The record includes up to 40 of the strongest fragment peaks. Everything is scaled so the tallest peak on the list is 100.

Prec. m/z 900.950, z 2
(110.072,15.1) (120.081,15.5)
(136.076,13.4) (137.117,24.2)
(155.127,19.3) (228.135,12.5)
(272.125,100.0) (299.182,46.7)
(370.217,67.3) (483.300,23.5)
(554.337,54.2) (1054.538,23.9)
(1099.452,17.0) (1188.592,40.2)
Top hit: GDVVNQDDLYQALASGK[Label:13C(6)15N(2)]
Match probability: 90%
Modified residues: a heavy SILAC label on K17
Monoisotopic mass: 1799.8781 Da
Explained intensity: 82%
Bonds covered: 7 of 16
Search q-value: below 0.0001
Observed mass: 1799.885 Da
Order not shown by the fragments: G1-V3, V4-Q6, D7-Q11, S15-G16
Matched peaks: 272.125 -> b3, 370.217 -> y4, 554.337 -> y6, 299.182 -> y3, 1188.592 -> y11, 137.117 -> y1-H2O, 483.300 -> y5, 155.127 -> y1, 136.076 -> imm. Y

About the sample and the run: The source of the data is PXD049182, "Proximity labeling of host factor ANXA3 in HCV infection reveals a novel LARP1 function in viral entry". Recorded for this sample: organism: Homo sapiens; hepatitis C virus; strain: Huh7.5; material: cell lysate streptavidin pull-down; extract: biotinylated proteins, streptavidin enrichment, in-gel trypsin digest. Proteins were digested with trypsin. Spectra were acquired by HCD fragmentation; the instrument was Q Exactive.